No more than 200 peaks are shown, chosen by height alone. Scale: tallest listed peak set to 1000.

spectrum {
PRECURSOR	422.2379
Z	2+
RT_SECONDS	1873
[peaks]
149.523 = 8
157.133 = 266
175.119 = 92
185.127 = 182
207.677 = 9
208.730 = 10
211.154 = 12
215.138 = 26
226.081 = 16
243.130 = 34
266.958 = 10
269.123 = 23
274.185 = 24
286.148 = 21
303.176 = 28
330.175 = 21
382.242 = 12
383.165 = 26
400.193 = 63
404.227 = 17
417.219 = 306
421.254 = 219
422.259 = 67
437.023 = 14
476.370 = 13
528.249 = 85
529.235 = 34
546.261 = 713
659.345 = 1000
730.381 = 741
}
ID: LAIENQR
Conf.: 99%
Competing matches: none in contention
Modified residues: none
Molecular formula: C35H62N12O12
Precursor mass error: +0.3 ppm
Cleavages seen: 6 of 6
Fragment matches: [(157.133, "a2"), (175.119, "y1"), (185.127, "b2"), (286.148, "y2-NH3"), (303.176, "y2"), (330.175, "y5^2+"), (400.193, "y3-NH3"), (417.219, "y3"), (528.249, "y4-H2O"), (529.235, "y4-NH3"), (546.261, "y4"), (659.345, "y5"), (730.381, "y6")]

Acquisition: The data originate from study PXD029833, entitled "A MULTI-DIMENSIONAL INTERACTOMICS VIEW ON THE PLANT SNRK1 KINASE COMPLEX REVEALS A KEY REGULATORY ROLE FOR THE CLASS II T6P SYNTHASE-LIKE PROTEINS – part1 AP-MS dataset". The analysed material came from Arabidopsis thaliana. The proteins were cleaved with trypsin.